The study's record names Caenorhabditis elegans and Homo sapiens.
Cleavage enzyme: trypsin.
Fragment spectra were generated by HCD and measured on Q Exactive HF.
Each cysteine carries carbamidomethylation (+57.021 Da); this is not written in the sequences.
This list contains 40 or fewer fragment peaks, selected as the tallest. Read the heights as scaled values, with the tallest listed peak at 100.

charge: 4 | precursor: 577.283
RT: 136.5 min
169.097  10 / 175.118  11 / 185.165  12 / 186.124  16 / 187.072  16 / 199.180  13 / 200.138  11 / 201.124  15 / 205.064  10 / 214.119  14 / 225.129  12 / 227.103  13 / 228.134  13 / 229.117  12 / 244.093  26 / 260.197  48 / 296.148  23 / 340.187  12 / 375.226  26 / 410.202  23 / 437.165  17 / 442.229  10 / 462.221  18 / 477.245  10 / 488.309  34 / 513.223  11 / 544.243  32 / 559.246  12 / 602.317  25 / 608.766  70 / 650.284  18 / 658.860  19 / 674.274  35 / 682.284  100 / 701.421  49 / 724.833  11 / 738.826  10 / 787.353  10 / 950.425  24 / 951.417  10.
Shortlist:
* TREGN[+0.9840]DLYHEM[+15.9949]IEGGVIDLK, 95%
Chemical formula: C98H156N26O36S
Calculated mass: 2305.0896 Da
Species: Caenorhabditis elegans
Neutral mass: 2305.103 Da
Interpreted peaks: 187.07 int(EG) | 201.12 int(DL-CO) | 214.12 int(GGV) | 229.12 int(DL) | 244.09 int(EGG) | 260.20 y2 | 375.23 y3 | 488.31 y4 | 544.24 b9 2+ | 559.25 b5 | 608.77 b10 2+ | 674.27 b6 | 682.28 b11 2+ | 701.42 y7 | 738.83 b12 2+ | 787.35 b7 | 950.43 b8